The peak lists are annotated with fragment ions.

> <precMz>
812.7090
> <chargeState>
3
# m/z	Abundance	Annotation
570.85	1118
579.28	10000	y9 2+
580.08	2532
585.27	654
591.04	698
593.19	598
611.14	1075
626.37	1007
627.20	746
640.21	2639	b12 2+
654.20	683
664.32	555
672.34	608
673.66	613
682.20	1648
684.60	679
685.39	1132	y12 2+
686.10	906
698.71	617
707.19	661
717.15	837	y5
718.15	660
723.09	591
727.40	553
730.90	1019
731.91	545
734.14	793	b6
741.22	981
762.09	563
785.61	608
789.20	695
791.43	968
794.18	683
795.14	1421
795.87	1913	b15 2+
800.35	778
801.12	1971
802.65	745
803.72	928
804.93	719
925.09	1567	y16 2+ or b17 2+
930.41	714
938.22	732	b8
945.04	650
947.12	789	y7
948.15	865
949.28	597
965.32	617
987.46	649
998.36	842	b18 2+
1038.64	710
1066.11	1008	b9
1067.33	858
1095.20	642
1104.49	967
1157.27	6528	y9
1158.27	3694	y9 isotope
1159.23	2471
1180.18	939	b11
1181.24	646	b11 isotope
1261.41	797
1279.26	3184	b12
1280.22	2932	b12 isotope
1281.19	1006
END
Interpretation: DTLQEM(ox)GFQGGVPITEEFFM(ox)K
Certainty: strong, 90%
PTMs: oxidation on M6 and oxidation on M20
Formula: C108H162N24O36S2
Precursor error: +1.1 ppm
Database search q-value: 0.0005
Source protein: Haloacid dehalogenase-like hydrolase domain-containing protein Sgpp (KP509_29G021500, A0A8T2R588)
Residues: 67-87
Protein's organism: Ceratopteris richardii
Neutral mass: 2435.105 Da

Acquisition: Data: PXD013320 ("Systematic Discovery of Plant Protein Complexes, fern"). The biological material was derived from Ceratopteris richardii. Frozen fronds powdered, extracted in Tris/NaCl/NP40 buffer, fractionated by SEC (BioSep SEC-s4000), SP3 bead digestion with trypsin, C18 desalting, Orbitrap Fusion data-dependent CID, 75 min gradient. Recorded for this sample: run type: fraction series; material: frond extract; extract: native extract, size exclusion chromatography. Protein cleavage by trypsin. Instrument | Orbitrap Fusion. Low-resolution MS/MS; allow 0.5 m/z on fragment masses.